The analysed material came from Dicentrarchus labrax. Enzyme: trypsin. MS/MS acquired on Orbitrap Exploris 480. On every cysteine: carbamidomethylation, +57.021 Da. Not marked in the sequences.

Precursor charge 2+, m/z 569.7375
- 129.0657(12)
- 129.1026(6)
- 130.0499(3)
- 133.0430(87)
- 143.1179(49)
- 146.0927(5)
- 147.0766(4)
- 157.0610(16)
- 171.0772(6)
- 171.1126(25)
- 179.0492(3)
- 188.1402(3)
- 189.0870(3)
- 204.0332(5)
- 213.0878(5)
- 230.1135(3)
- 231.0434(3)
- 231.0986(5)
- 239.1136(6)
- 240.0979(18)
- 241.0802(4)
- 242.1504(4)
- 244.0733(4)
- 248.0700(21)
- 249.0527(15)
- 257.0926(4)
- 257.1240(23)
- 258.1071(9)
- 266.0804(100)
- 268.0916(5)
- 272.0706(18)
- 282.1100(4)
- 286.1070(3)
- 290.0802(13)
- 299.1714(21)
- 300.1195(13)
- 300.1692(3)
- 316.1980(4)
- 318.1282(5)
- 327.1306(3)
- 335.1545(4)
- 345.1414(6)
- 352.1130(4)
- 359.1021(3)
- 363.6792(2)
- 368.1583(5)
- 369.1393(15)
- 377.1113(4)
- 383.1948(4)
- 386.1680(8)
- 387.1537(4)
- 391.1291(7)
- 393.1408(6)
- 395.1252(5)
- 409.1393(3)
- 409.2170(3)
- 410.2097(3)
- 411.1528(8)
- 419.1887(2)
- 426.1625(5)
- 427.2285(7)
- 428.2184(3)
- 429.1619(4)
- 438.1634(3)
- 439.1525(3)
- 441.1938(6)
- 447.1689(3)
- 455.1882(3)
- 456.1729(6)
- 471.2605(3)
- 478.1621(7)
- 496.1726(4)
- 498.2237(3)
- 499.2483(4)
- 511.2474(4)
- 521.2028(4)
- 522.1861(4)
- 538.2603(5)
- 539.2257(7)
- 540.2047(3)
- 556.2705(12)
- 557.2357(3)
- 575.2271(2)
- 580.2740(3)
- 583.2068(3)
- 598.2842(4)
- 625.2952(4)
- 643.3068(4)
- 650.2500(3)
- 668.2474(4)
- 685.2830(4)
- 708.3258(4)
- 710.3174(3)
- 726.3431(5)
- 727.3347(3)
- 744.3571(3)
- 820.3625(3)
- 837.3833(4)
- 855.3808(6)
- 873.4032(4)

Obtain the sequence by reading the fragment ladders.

With a charge of 2+, the precursor at m/z 569.7375 amounts to 1137.460 Da as a neutral molecule.

Series: y; read from: C-terminus; start: water plus a proton (19.018):
y2 266.0804: +247.0626 = tentatively C(+57.02) + S, order unknown
y3 395.1252: +129.0448 = E
y4 496.1726: +101.0474 = T
y5 583.2068: +87.0342 = S
What remains between the final y ion and the whole peptide (MH+)? 555.26 = a gap, not read here

b series from the N-terminal end, starting value H+ (1.007):
b2 171.1126: +170.1053 = tentatively A + V, or G + L/I, order unknown
b3 299.1714: +128.0588 = Q
b4 427.2285: +128.0571 = Q
b5 556.2705: +129.0420 = E
b6 643.3068: +87.0363 = S
b7 744.3571: +101.0503 = T
b8 873.4032: +129.0461 = E
Taking water and the last b ion from MH+ leaves 247.05 = tentatively C(+57.02) + S, order unknown

The steps fix [170.1053]QQESTE[247.0626], where a mass stands for residues that they leave open.

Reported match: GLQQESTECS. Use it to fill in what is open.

GL weighs 170.106, for the gap of 170.1053.
C[Carbamidomethyl]S weighs 247.063, for the gap of 247.0626.
Its calculated mass is 1137.461 Da, and the precursor gives 1137.460.

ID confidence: 0.99
Peak identities: 133.0430 (immonium C(cam)), 143.1179 (a2+), 171.1126 (b2+), 248.0700 (y2-H2O+), 266.0804 (y2+), 299.1714 (b3+), 300.1195 (int EST-H2O), 318.1282 (int EST), 327.1306 (int QES-H2O), 345.1414 (int QES), 368.1583 (int QQE-H2O), 377.1113 (y3-H2O+), 386.1680 (int QQE), 391.1291 (int TEC), 395.1252 (y3+), 409.2170 (b4-H2O+), 410.2097 (b4-NH3+), 427.2285 (b4+), 478.1621 (y4-H2O+), 496.1726 (y4+), 538.2603 (b5-H2O+), 556.2705 (b5+), 583.2068 (y5+), 625.2952 (b6-H2O+), 643.3068 (b6+), 726.3431 (b7-H2O+), 727.3347 (b7-NH3+), 744.3571 (b7+), 855.3808 (b8-H2O+), 873.4032 (b8+)